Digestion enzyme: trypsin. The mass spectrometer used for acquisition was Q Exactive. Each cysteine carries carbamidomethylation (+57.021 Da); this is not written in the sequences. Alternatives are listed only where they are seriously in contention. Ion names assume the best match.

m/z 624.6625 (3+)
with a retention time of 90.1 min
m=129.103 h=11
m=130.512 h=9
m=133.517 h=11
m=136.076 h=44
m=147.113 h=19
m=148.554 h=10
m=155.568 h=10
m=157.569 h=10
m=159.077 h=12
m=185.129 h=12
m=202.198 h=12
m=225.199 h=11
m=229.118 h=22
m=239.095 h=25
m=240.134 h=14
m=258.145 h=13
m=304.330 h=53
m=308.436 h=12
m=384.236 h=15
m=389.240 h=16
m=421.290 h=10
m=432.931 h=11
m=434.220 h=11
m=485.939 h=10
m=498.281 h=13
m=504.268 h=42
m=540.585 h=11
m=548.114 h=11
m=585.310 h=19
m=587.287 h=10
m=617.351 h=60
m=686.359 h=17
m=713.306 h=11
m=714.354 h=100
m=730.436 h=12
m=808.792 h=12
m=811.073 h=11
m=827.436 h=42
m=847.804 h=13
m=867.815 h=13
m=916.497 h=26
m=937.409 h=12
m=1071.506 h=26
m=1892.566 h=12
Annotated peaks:
147.113: y1 +K
389.240: y3 +LE
504.268: y4 +D
617.351: y5 +I
730.436: y6 +L
916.497: y8 +DA
384.236: b3 +NRL
498.281: b4 +N
585.310: b5 +S
714.354: b6 +E
827.436: b7 +L
1071.506: b9 +ED
129.103: y1-H2O
258.145: y2-H2O
686.359: a6
185.129: internal AL
229.118: internal ID
Match: NRLNSELEDALIDLEK (prob. 99%)
Mods: none; Chemical formula: C79H134N22O30; Calculated mass: 1870.9636 Da; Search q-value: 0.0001; Neutral mass: 1870.966 Da